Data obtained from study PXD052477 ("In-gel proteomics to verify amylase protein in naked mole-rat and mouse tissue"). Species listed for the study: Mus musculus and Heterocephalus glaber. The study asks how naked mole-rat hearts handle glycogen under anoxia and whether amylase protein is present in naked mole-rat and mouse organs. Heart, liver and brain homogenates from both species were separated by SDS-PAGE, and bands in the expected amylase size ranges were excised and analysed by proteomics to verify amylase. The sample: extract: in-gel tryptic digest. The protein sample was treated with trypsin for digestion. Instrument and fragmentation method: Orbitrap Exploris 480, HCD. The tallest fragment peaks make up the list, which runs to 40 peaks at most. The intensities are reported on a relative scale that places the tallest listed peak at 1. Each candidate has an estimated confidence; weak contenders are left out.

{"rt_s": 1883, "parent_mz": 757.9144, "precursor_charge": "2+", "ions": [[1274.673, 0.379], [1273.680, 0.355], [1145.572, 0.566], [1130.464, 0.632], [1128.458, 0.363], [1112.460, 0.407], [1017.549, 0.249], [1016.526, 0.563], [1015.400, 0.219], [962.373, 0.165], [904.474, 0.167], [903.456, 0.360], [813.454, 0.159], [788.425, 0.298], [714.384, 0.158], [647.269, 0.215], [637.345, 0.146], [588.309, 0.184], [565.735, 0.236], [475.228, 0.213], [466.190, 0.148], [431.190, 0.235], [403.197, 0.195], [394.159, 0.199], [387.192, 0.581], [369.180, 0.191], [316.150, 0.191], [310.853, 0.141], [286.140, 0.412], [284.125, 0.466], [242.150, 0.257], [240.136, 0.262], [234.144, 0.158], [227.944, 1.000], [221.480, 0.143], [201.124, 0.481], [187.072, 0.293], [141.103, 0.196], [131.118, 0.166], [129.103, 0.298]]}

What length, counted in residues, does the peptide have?
13 residues long.

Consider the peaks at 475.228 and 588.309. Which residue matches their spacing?
The residue matching the gap of 113.081 is leucine or isoleucine (L/I), residue mass 113.084.

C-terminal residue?
Arginine, written R.

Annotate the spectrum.
242.150: b2
316.150: int. DTV
475.228: y4
588.309: y5
637.345: y11++
788.425: y7
903.456: y8
1016.526: y9
1145.572: y10
1273.680: y11
1274.673: y11 isotope

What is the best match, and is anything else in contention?
1. IQKELDTVIGQDR (confidence 0.99)

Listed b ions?
b2.

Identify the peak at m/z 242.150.
The ion observed at m/z 242.150 is b2. It represents the first 2 residues (IQ), charge 1+.